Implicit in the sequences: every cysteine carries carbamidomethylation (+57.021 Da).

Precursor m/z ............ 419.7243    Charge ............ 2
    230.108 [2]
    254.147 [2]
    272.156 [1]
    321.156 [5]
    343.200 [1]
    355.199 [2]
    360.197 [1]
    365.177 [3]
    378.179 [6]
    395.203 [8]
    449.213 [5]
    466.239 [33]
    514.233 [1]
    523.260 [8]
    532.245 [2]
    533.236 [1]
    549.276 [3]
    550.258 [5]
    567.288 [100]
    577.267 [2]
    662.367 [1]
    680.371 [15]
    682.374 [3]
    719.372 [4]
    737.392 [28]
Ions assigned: b3-H2O = 254.147 | b3 = 272.156 | y2-NH3 = 321.156 | b4-H2O = 355.199 | y7-H2O++ = 360.197 | y3-NH3 = 378.179 | y3 = 395.203 | y4-NH3 = 449.213 | y4 = 466.239 | y5-H2O = 549.276 | y5-NH3 = 550.258 | y5 = 567.288 | y6-H2O = 662.367 | y6 = 680.371 | y7 = 737.392
Interpretation: TGITAGYR
Reliability: almost certain, 99%
Other contenders: none close
Molecular formula: C36H59N11O12; Calculated mass: 837.4345 Da; Precursor error: -0.5 ppm; Intensity explained: 89%; Protein match: Outer membrane protein beta-barrel domain-containing protein (BKM63_07515, A0A1J7CAI1); Species: Flavobacterium johnsoniae; Precursor neutral mass: 837.434 Da; Order not fixed by the main ion series: G6-R8

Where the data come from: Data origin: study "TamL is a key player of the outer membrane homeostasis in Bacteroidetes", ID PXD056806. This one is from Flavobacterium johnsoniae. The sample: medium: CYE medium. Proteolysis was carried out with trypsin. Instrument used: timsTOF Pro.